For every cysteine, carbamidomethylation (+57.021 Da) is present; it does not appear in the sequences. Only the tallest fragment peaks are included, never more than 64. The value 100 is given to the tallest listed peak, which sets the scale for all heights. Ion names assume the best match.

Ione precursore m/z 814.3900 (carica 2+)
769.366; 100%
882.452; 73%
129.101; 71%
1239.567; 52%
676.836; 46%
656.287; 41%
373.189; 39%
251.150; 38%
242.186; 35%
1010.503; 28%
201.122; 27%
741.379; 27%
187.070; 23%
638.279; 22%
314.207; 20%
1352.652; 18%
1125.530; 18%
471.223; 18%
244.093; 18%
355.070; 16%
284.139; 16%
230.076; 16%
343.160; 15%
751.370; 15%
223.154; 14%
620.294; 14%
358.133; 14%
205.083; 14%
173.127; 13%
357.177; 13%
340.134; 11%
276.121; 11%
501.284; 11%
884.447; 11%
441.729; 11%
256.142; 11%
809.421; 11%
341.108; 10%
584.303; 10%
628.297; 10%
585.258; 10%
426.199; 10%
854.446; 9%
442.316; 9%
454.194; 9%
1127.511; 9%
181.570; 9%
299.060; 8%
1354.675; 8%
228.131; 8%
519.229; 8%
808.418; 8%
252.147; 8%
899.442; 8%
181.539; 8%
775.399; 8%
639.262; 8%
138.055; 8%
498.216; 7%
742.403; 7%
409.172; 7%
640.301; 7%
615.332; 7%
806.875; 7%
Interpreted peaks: {"173.127": "LS-CO internal", "187.070": "y2-H2O+", "201.122": "LS internal", "205.083": "y2+", "223.154": "a2+", "230.076": "DN internal", "244.093": "QD internal", "251.150": "b2+", "276.121": "y3+", "343.160": "DNI internal", "357.177": "LQD internal", "358.133": "QDN internal", "441.729": "b8++", "471.223": "LQDN internal", "498.216": "b4+", "620.294": "b11++", "638.279": "b6-H2O+", "656.287": "b6+", "676.836": "b12++", "751.370": "b7-H2O+", "769.366": "b7+", "882.452": "b8+", "1010.503": "b9+", "1125.530": "b10+", "1239.567": "b11+", "1352.652": "b12+"}
Best match: HLSCSALLQDNIADA (99%)
Modifications: only the fixed ones
Molecular formula: C67H110N20O25S
Precursor error: -1.1 ppm
Cleavages seen: 10 of 14
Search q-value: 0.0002
From protein: Lysozyme C (LYZ, P61626)
Location: 96-110
Order not fixed by the main ion series: H1-L2, S3-C4, S5-A6, D14-A15

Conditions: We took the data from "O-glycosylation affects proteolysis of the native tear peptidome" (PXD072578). Material from Homo sapiens was analysed. Sample details: material: tear fluid; extract: endogenous peptides (10 kDa filtrate). There was no protease digestion in this experiment. Tandem mass spectra were obtained on Orbitrap Eclipse by means of HCD fragmentation.